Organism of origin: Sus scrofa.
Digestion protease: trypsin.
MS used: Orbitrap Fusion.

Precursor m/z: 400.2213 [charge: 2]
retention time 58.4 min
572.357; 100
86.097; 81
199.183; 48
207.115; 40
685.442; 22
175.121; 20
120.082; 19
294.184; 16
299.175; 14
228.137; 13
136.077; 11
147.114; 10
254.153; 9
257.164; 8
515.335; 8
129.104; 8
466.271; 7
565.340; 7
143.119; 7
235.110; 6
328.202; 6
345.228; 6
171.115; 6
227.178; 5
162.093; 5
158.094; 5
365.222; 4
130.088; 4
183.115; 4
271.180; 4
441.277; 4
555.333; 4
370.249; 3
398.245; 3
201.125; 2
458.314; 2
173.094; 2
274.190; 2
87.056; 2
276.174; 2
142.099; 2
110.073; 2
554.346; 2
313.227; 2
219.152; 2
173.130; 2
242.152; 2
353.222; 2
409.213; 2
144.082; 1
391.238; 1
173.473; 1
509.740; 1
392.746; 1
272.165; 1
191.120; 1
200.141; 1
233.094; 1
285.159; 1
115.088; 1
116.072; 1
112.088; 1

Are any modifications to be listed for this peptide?
No, none.

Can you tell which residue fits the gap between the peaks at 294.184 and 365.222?
The residue mass of alanine (A) is 71.037, which matches the gap of 71.038.

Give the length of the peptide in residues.
A total of 7 residues.

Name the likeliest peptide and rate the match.
SFVTAFK, probable

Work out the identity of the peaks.
120.082 -> F immonium; 129.104 -> y1-H2O; 130.088 -> y1-NH3; 147.114 -> y1; 207.115 -> a2; 235.110 -> b2; 254.153 -> int. VTA-H2O; 272.165 -> int. VTA; 276.174 -> y2-H2O; 294.184 -> y2; 365.222 -> y3; 466.271 -> y4; 565.340 -> y5

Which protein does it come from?
Protein disulfide-isomerase (A0A8D0U721), residues 546 to 552; the same sequence is also encoded elsewhere (other genes: 5).